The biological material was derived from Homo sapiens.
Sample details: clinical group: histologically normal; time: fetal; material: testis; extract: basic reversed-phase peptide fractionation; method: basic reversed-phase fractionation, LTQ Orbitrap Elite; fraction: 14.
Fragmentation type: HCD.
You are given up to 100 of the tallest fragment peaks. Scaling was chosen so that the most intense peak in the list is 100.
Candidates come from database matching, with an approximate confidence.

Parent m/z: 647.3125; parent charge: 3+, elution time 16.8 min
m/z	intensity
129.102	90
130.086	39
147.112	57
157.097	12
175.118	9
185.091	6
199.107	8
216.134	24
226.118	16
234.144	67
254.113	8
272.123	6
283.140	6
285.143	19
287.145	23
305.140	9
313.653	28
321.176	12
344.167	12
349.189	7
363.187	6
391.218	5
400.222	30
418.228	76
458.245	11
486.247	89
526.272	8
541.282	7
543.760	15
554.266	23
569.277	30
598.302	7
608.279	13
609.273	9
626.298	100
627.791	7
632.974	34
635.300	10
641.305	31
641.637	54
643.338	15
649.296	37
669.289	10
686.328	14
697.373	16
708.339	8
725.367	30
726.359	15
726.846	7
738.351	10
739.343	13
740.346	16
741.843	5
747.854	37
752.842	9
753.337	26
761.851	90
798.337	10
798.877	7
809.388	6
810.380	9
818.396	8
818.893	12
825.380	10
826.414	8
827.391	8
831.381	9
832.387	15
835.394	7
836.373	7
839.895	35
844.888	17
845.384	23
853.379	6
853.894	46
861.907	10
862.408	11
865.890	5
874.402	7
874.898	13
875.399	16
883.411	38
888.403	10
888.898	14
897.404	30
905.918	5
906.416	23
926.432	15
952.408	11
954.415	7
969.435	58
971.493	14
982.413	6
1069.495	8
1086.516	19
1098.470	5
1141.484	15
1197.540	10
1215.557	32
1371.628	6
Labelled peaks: 129.10 [y(1)-H2O], 130.09 [y(1)-NH3], 147.11 [y(1)], 157.10 [int(GV)], 185.09 [int(PS)], 216.13 [y(2)-H2O], 226.12 [int(PQ)], 234.14 [y(2)], 254.11 [int(PSS-H2O)], 272.12 [int(PSS)], 283.14 [int(GPQ)], 285.14 [b(5) 2+], 287.15 [b(2)], 305.14 [b(6)-NH3 2+], 313.65 [b(6) 2+], 321.18 [y(3)], 344.17 [b(3)], 363.19 [b(7) 2+], 391.22 [y(7)-H2O 2+], 400.22 [y(7) 2+], 418.23 [y(4)], 486.25 [y(9) 2+], 541.28 [a(5)], 543.76 [y(10) 2+], 569.28 [b(5)], 598.30 [a(6)], 608.28 [y(11) 2+], 609.27 [b(6)-NH3], 626.30 [b(6)], 641.31 [prec-H2O 3+], 641.64 [prec-NH3 3+], 643.34 [y(6)], 649.30 [b(12) 2+], 686.33 [y(13) 2+], 697.37 [a(7)], 708.34 [b(7)-NH3], 725.37 [b(7)], 741.84 [y(14)-NH3 2+], 752.84 [b(14)-H2O 2+], 753.34 [b(14)-NH3 2+], 761.85 [b(14) 2+], 798.88 [y(15) 2+], 810.38 [b(15) 2+], 827.39 [y(16) 2+], 844.89 [b(16)-H2O 2+], 845.38 [b(16)-NH3 2+], 853.89 [b(16) 2+], 888.40 [b(17)-H2O 2+], 888.90 [b(17)-NH3 2+], 897.40 [b(17) 2+], 952.41 [b(9)-NH3], 969.44 [b(9)], 971.49 [y(9)], 1069.50 [y(10)-NH3], 1086.52 [y(10)], 1141.48 [b(11)], 1197.54 [y(11)-H2O], 1215.56 [y(11)]
Top candidate: [Carbamyl]-SRGPQGVEDGDRPQPSSK
Confidence: 99%
Modified residues: carbamylation on the N-terminus | Formula: C77H126N28O31 | Calculated mass: 1938.9144 Da | Precursor error: +0.7 ppm | Source protein: Corrinoid adenosyltransferase MMAB (MMAB, Q96EY8) | Location: 34-51 | Precursor neutral mass: 1938.916 Da | Residues the ladder does not order: S1-R2, P4-Q5, G10-D11, P13-Q14